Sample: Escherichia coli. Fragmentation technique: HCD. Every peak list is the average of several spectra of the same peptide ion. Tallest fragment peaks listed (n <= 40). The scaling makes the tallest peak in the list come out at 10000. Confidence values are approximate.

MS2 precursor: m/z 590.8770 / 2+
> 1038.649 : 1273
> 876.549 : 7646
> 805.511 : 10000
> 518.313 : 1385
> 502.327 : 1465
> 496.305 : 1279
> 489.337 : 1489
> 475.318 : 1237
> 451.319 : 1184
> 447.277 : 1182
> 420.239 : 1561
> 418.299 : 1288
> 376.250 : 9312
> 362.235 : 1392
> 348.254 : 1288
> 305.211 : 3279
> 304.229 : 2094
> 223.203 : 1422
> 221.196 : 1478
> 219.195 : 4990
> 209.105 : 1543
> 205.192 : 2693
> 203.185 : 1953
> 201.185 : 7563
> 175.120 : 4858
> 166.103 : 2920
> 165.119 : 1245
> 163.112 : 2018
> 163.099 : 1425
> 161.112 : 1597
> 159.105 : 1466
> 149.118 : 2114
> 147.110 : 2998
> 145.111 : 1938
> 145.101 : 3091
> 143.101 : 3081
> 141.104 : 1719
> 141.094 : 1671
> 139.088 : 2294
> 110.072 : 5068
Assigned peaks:
ion	m/z
Imm-H	110.072
y1	175.120
tag ion	305.211
a1	348.254
b1	376.250
b6²⁺	447.277
y4	496.305
int. PIVHA	518.313
y7	805.511
Rank 1: [iTRAQ8plex]-APIVHALR, probability 99%
Modified residues: an iTRAQ 8-plex tag on the N-terminus
Formula: C47[13C]7H93N16[15N]O12
Theoretical neutral mass: 1179.7395 Da
Explained intensity: 34%
Cleavages seen: 4 of 7
Protein: Pyruvate dehydrogenase [ubiquinone] (poxB, P07003)